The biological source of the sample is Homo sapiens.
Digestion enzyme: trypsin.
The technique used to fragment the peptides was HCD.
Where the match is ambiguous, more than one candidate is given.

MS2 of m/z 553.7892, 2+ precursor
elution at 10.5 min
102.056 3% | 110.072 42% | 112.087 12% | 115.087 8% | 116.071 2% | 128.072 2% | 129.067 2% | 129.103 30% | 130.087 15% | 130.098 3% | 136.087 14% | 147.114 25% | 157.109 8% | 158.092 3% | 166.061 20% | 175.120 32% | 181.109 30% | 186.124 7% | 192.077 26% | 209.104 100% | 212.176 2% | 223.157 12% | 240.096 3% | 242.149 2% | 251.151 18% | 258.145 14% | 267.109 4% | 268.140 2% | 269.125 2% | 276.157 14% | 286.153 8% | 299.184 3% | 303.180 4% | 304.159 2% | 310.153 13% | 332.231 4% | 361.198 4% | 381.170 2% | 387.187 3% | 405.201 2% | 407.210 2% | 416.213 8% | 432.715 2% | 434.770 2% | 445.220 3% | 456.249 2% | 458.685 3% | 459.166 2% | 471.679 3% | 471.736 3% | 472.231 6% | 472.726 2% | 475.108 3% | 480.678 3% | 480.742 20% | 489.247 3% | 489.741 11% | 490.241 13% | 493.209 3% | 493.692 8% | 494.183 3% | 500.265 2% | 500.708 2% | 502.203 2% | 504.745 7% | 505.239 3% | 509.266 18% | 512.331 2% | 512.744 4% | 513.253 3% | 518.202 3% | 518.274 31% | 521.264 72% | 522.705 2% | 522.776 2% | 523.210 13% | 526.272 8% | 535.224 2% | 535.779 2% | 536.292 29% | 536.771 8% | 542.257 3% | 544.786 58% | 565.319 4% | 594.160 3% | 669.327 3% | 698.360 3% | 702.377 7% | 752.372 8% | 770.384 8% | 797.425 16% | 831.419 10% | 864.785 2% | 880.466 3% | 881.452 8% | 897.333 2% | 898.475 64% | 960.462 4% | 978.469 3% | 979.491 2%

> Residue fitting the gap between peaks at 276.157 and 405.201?
A difference of 129.044 is observed; it matches glutamate (E), residue mass 129.043.

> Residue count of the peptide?
9 amino acid residues.

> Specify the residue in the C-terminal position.
Lysine, symbol K.

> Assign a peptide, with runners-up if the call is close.
AHTVRHEEK
Confidence: 99%
Alternatives: n/a

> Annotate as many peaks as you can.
{"b2": 209.104, "y7": 898.475, "prec-H2O^2": 544.786, "Imm-H": 110.072, "y8^2": 518.274, "y1-H2O": 129.103, "a2": 181.109, "y1": 147.114, "b8^2": 480.742, "y8-H2O^2": 509.266, "y6": 797.425, "y1-NH3": 130.087, "y2-H2O": 258.145, "y2": 276.157, "b3": 310.153, "Imm-R-NH3": 112.087, "b7": 831.419, "y7-NH3": 881.452, "b7^2": 416.213, "b6": 702.377, "b8-NH3^2": 472.231, "b5": 565.319, "b8": 960.462, "int(HE)": 267.109, "y5": 698.360, "Imm-E": 102.056, "b8-H2O^2": 471.736, "y4": 542.257, "y7-H2O": 880.466, "y3-H2O": 387.187, "y3": 405.201, "b7-H2O^2": 407.210}

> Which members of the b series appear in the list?
b2, b3, b5, b6, b7 and b8.

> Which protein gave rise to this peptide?
Myc-associated zinc finger protein (MAZ, P56270), residues 383 to 391.

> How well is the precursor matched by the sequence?
Calc. m/z 553.7887, error +0.9 ppm.